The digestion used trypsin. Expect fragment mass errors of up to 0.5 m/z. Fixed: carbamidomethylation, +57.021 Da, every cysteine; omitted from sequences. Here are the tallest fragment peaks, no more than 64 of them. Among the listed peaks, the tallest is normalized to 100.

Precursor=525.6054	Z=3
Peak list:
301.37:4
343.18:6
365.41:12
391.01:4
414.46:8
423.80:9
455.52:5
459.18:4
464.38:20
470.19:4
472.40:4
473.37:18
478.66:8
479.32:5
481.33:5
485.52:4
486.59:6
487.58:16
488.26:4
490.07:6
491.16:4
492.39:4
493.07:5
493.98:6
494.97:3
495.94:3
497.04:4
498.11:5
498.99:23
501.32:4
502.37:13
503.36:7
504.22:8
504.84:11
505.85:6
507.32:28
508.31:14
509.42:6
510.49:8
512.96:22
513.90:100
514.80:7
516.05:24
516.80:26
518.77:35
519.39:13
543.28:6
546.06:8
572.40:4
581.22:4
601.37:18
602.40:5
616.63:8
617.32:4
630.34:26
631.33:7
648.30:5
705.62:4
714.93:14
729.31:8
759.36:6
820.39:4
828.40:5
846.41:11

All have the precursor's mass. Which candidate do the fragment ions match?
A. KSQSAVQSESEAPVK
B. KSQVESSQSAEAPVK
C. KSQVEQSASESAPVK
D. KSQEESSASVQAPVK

KSQSAVQSESEAPVK, candidate A.

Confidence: 99%
Peak assignments:
ion	m/z
y6	630.34
b10(2+)	516.80
b9-18(2+)	464.38
b9(2+)	473.37
b6	601.37
b14(2+) or y14-18(2+)	714.93
b5	502.37
b7(2+)	365.41
y8	846.41
y8(2+)	423.80
y12(2+) or b12(2+)	616.63
b7	729.31
y6 isotope	631.33
y7	759.36
y5	543.28
y3	343.18
b6 isotope	602.40